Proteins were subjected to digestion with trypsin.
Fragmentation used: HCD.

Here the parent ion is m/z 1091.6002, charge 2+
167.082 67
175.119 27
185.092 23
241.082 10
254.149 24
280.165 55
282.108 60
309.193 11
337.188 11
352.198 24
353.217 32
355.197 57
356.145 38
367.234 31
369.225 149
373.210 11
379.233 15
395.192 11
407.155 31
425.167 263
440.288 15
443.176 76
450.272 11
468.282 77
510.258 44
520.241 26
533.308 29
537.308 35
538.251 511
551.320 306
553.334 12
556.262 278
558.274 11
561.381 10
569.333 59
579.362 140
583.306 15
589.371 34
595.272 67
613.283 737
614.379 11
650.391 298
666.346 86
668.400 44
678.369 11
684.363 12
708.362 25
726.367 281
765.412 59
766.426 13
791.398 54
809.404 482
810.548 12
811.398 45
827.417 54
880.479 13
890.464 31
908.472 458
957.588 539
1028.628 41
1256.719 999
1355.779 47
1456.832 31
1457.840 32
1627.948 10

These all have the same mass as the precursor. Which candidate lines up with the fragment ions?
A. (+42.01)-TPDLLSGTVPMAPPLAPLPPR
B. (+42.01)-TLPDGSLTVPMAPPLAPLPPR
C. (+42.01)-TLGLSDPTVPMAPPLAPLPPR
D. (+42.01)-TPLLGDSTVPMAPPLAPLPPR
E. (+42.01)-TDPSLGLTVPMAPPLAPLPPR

E
b and y ions with a match: 12 for A, 12 for B, 11 for C, 11 for D and 15 for E.

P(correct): 0.99
Annotation: 175.119 -> y1; 369.225 -> y3; 579.362 -> y5; 650.391 -> y6; 957.588 -> y9; 1028.628 -> y10; 1256.719 -> y12; 1355.779 -> y13; 1456.832 -> y14; 356.145 -> b3; 443.176 -> b4; 556.262 -> b5; 613.283 -> b6; 726.367 -> b7; 827.417 -> b8; 352.198 -> y3-17; 241.082 -> b2-18; 425.167 -> b4-18; 538.251 -> b5-18; 595.272 -> b6-18; 708.362 -> b7-18; 809.404 -> b8-18; 908.472 -> b9-18; 167.082 -> int(PS-18); 185.092 -> int(PS); 355.197 -> int(PSLG); 379.233 -> int(APPL); 468.282 -> int(PSLGL); 569.333 -> int(PSLGLT); 589.371 -> int(PPLAPL); 1457.840 -> y14 iso1